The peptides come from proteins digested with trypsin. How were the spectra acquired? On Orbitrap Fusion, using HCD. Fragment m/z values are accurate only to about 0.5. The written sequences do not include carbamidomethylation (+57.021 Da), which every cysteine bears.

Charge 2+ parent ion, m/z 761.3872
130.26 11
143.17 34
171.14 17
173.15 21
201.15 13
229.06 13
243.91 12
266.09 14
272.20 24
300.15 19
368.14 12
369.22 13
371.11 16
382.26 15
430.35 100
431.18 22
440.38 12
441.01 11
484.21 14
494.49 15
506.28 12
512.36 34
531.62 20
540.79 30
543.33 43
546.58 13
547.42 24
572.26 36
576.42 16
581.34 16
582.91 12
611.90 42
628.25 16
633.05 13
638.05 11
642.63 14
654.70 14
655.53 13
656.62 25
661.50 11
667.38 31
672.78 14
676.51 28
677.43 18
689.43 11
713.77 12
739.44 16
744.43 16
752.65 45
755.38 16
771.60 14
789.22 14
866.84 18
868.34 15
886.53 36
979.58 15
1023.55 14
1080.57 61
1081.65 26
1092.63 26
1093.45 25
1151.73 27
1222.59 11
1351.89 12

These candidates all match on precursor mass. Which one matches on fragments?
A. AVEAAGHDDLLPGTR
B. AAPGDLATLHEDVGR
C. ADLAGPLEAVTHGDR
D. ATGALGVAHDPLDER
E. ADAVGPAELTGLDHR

Answer: A (AVEAAGHDDLLPGTR). Series b and y, matched ions: 22 for A, 1 for B, 10 for C, 3 for D and 3 for E.

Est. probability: 0.99
Peak identities:
y4	430.35
y5	543.33
y6	656.62
y7	771.60
y8	886.53
y9	1023.55
y9++	512.36
y10	1080.57
y10++	540.79
y11	1151.73
y11++	576.42
y12	1222.59
y12++	611.90
y13	1351.89
y13++	676.51
b2	171.14
b3	300.15
b4	371.11
b10	979.58
b11	1092.63
a2	143.17
a3	272.20
precursor-H2O++	752.65
y4 M+1	431.18
y10 M+1	1081.65